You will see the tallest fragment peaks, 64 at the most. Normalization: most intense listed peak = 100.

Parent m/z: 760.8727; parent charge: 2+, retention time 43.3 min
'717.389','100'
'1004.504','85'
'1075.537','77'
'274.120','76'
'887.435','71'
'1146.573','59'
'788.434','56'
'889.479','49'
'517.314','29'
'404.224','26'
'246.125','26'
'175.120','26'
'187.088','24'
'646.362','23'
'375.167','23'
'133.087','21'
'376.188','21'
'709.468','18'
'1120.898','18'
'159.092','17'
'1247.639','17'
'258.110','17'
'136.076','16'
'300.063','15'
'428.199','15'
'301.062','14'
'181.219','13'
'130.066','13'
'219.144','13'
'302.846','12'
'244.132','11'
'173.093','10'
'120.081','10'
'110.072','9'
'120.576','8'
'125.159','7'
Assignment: SWTAADTAAQ[Deamidated]ITQR
ID confidence: 0.98
Modifications: deamidation on Q10; Chemical formula: C64H101N19O24; Calculated monoisotopic mass: 1519.7267 Da; Mass error: +2.7 ppm; Measured neutral mass: 1519.731 Da; Order not fixed by the main ion series: S1-W2, T12-Q13
Labelled peaks: 717.389 is y6, 1004.504 is y9, 1075.537 is y10, 274.120 is b2, 1146.573 is y11, 788.434 is y7, 889.479 is y8, 517.314 is y4, 404.224 is y3, 246.125 is a2, 175.120 is y1, 646.362 is y5, 375.167 is b3, 159.092 is immonium W, 1247.639 is y12, 258.110 is internal AAD, 428.199 is b4-H2O, 244.132 is internal TAA, 173.093 is internal TA

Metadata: The sample was taken from Homo sapiens. Cleavage enzyme: trypsin. Fragmented by HCD.